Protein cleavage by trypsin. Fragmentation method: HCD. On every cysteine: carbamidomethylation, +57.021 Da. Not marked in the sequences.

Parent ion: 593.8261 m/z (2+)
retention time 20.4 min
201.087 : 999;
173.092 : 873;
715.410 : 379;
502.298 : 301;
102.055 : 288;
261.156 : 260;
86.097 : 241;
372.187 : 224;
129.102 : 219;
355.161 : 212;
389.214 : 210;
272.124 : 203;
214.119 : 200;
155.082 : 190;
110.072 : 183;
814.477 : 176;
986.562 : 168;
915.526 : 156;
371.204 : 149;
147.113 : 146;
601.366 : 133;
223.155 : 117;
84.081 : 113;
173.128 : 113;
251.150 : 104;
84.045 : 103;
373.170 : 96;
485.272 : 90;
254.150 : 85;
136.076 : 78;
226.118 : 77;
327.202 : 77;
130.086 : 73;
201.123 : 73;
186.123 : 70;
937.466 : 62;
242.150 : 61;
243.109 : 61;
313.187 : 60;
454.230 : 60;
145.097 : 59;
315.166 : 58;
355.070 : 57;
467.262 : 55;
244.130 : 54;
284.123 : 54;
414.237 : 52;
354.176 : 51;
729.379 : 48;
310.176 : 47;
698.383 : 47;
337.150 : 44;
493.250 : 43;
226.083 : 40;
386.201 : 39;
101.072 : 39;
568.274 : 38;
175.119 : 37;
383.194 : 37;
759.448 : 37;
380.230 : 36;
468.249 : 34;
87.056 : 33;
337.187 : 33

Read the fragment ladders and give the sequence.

From precursor m/z 593.8261 and charge 2+, the neutral mass comes to 1185.638 Da.

y series, C-terminal residue first, counted from water plus a proton (19.018):
y1 147.113: +128.095 = K
y2 261.156: +114.043 = N
y3 389.214: +128.058 = Q
y4 502.298: +113.084 = L/I
y5 601.366: +99.068 = V
y6 715.410: +114.044 = N
y7 814.477: +99.067 = V
y8 915.526: +101.049 = T
y9 986.562: +71.036 = A
Interval from the last y ion to the full peptide (MH+): 200.08 = a gap (could be A + E, in either order)

b ladder from the N-terminus, baseline proton = 1.007:
b2 201.087: +200.080 = a gap (could be A + E, in either order)
b3 272.124: +71.037 = A
b4 373.170: +101.046 = T

These singly charged ions give only part of the sequence: [200.080]ATVNVLQNK. L = Leu or Ile.

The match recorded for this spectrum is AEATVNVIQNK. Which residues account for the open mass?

- AE: calculated 200.080, observed 200.080
The peptide's calculated mass is 1185.635 Da.

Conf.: 0.99
Peaks accounted for: 147.113 -> y1; 261.156 -> y2; 389.214 -> y3; 502.298 -> y4; 601.366 -> y5; 715.410 -> y6; 814.477 -> y7; 915.526 -> y8; 986.562 -> y9; 201.087 -> b2; 272.124 -> b3; 373.170 -> b4; 129.102 -> y1-H2O; 130.086 -> y1-NH3; 371.204 -> y3-H2O; 372.187 -> y3-NH3; 485.272 -> y4-NH3; 698.383 -> y6-NH3; 355.161 -> b4-H2O; 454.230 -> b5-H2O; 568.274 -> b6-H2O; 173.092 -> a2; 244.130 -> a3; 173.128 -> internal-TV-CO; 186.123 -> internal-VN-CO; 201.123 -> internal-TV; 214.119 -> internal-VN; 242.150 -> internal-IQ; 243.109 -> internal-QN; 313.187 -> internal-VNV; 315.166 -> internal-TVN; 327.202 -> internal-NVI; 386.201 -> internal-ATVN; 414.237 -> internal-TVNV; 84.045 -> E-H2O immonium; 84.081 -> K-NH3 immonium; 86.097 -> L/I immonium; 87.056 -> N immonium; 101.072 -> Q immonium; 102.055 -> E immonium